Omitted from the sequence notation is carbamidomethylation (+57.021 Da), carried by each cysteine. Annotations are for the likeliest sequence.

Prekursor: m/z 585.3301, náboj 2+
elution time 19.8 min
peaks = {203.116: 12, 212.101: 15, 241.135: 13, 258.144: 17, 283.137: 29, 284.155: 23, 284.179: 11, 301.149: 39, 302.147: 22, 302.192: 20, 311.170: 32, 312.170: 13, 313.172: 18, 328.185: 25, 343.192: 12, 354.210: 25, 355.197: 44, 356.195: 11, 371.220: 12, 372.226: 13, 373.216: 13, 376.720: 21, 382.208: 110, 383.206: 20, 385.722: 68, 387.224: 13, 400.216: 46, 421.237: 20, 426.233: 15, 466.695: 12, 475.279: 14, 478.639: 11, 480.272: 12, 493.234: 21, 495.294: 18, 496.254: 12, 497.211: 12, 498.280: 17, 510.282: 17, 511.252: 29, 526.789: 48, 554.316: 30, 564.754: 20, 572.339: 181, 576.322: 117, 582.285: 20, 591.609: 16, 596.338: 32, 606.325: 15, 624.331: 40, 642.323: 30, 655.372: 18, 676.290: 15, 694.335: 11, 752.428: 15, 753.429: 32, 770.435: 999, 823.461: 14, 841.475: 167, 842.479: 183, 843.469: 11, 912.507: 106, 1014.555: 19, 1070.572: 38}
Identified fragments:
y4 475.279
y5 572.339
y7 770.435
y7^2 385.722
y8 841.475
y8^2 421.237
y9 912.507
y11 1070.572
b3 258.144
b5 400.216
y3-NH3 371.220
y5-H2O 554.316
y6-H2O 655.372
y6-H2O^2 328.185
y7-H2O 752.428
y7-H2O^2 376.720
y8-H2O 823.461
y10-H2O^2 498.280
y11-H2O^2 526.789
b4-H2O 311.170
b5-H2O 382.208
parent-H2O^2 576.322
internal GTAA 301.149
internal PSQL 426.233
internal PTPSQL 624.331
Proposed sequence: VGTAAPTPSQLK, probability 0.99
Modified residues: none
Bonds covered: 6 of 11
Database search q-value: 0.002
Protein: Major tail protein (19, Q9B0A2)
Organism: Mycobacterium phage
Residues whose order the peaks leave open: G2-T3, P6-T7, S9-K12

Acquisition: organism=Mycobacterium phage Bxb1. The sample: material: purified phage particles; extract: SDS lysate, S-trap tryptic digest. Protease used: trypsin. Measured on timsTOF Pro 2.